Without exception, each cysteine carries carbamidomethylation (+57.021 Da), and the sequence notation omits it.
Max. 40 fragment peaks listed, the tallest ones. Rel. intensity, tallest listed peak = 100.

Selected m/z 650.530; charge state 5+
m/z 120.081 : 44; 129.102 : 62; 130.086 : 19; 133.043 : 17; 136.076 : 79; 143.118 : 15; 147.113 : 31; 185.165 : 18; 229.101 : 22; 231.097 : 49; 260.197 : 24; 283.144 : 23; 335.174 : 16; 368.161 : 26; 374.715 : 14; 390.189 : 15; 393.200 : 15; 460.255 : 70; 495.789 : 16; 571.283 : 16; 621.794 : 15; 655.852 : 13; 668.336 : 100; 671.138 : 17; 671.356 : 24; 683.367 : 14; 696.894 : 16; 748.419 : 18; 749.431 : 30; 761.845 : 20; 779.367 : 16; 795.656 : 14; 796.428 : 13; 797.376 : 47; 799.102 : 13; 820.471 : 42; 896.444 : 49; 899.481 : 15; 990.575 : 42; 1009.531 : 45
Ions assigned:
| m/z | ion |
|---|---|
| 120.08 | Imm-F |
| 129.10 | y1-18 |
| 130.09 | y1-17 |
| 136.08 | Imm-Y |
| 147.11 | y1 |
| 390.19 | y7-18^2 |
| 393.20 | b7^2 |
| 460.26 | b4 |
| 571.28 | y5 |
| 668.34 | y6 |
| 671.36 | b6 |
| 779.37 | y7-18 |
| 797.38 | y7 |
| 896.44 | y8 |
| 1009.53 | y9 |
Call: KPYAPNNGENQIVHMFTNALLVEPHDATK
Confidence: strong
Alternatives: none
Modified residues: none | Chemical formula: C144H222N40O44S | Matched intensity: 55% | Bond coverage: 9 of 28 | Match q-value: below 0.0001 | Order taken from the database: K1-A4, P5-N6, G8-L20, H25-T28

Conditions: The sample was obtained from Trichoplusia ni. The proteins underwent trypsin digestion. Spectra were acquired by HCD fragmentation; the instrument was Orbitrap Exploris 480.